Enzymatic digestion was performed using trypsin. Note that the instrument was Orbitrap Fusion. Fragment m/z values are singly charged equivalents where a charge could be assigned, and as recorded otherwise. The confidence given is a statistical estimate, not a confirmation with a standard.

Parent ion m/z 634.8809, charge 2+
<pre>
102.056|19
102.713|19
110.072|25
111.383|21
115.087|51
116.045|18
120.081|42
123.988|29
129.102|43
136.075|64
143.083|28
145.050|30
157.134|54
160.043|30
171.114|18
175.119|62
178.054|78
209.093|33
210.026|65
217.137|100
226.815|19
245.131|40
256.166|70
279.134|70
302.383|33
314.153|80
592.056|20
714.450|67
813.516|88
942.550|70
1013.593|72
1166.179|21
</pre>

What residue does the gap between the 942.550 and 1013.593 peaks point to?
The spacing comes out at 71.043. That corresponds to alanine (A), residue mass 71.037.

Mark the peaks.
y7: 813.516
y9: 1013.593
b3: 256.166
y8: 942.550
y6: 714.450
y1: 175.119
a2: 115.087
b2: 143.083
Imm-E: 102.056

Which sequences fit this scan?
AALAEVDVLLVR, 99%

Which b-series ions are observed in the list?
b2 and b3.

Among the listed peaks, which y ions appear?
y1, y6, y7, y8 and y9.

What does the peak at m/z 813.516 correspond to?
The ion y7 gives the peak at m/z 813.516; it corresponds to the last 7 residues (VDVLLVR), charge 1+.

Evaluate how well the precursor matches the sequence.
The m/z should be 634.8823 in theory, so the error is -2.2 ppm.